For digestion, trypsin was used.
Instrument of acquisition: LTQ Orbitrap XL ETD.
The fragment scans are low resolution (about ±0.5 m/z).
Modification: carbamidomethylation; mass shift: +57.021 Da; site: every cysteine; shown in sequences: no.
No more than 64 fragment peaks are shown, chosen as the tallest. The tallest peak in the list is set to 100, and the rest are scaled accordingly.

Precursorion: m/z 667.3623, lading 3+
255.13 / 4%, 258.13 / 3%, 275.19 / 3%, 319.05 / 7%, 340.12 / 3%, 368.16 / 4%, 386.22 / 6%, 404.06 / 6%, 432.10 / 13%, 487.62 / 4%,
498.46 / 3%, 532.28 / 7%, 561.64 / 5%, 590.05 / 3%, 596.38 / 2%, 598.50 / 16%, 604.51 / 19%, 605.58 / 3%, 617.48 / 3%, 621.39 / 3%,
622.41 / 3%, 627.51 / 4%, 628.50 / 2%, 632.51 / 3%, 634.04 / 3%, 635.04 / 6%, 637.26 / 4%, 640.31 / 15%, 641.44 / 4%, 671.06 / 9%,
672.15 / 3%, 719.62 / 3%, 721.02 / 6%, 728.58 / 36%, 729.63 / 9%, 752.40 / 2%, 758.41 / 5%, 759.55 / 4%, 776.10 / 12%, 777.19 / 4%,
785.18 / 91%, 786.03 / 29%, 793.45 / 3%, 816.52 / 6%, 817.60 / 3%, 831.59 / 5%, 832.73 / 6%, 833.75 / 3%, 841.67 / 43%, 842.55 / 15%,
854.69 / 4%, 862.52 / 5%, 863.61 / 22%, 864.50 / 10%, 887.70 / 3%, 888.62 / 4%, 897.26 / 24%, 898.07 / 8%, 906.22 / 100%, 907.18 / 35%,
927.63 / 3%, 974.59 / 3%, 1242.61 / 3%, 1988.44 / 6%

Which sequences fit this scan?
* (+42.01)-M(+15.99)EIIDRPLSELIKEQK, 99%

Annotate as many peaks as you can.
[(275.19, "y2"), (532.28, "y4"), (758.41, "y6"), (974.59, "y8"), (487.62, "y8++"), (671.06, "y11++"), (728.58, "y12++"), (785.18, "y13++"), (841.67, "y14++"), (906.22, "y15++"), (604.51, "y15+++"), (319.05, "b2"), (432.10, "b3"), (816.52, "b6"), (1242.61, "b10"), (863.61, "b14++"), (927.63, "b15++"), (258.13, "y2-NH3"), (386.22, "y3-H2O"), (776.10, "y13-H2O++"), (897.26, "y15-H2O++"), (598.50, "y15-H2O+++"), (817.60, "b6 isotope")]

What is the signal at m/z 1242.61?
That's b10 at m/z 1242.61, in other words the first 10 residues (MEIIDRPLSE), charge 1+.